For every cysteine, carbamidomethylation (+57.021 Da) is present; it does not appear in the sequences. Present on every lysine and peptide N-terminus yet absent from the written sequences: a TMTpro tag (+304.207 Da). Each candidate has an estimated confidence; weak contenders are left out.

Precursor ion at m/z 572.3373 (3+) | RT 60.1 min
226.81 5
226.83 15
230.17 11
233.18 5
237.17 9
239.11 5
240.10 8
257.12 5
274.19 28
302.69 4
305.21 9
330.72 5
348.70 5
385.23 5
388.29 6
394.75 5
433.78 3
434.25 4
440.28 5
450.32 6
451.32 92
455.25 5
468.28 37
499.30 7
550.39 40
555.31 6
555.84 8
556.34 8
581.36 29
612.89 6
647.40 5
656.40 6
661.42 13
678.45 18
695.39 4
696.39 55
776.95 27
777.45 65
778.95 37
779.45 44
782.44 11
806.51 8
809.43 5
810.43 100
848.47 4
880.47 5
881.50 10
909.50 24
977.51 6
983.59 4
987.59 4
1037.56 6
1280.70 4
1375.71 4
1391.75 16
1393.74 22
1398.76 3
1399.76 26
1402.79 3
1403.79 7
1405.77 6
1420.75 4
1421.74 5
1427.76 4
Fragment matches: y1+ +K 451.32 | y2+ +V 550.39 | y3+ +Q 678.45 | y4+ +Q 806.51 | b1+ +Y 468.28 | b2+ +L 581.36 | b3+ +D 696.39 | b4+ +N 810.43 | b5+ +V 909.50 | b6+ +Q 1037.56 | y3-NH3+ 661.42 | a1+ 440.28 | a4+ 782.44 | a5+ 881.50 | int. QQ 257.12 | intact tag 305.21
Ranking:
1. YLDNVQQVK: almost certain
Monoisotopic mass: 1713.9911 Da; Matched intensity: 49%; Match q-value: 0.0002; Order not shown by the fragments: none

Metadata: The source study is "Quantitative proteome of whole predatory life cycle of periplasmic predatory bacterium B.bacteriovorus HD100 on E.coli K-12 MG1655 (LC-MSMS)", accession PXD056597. This one is from Bdellovibrio bacteriovorus HD100. The sample was digested using trypsin. The instrument used was Orbitrap Fusion Lumos.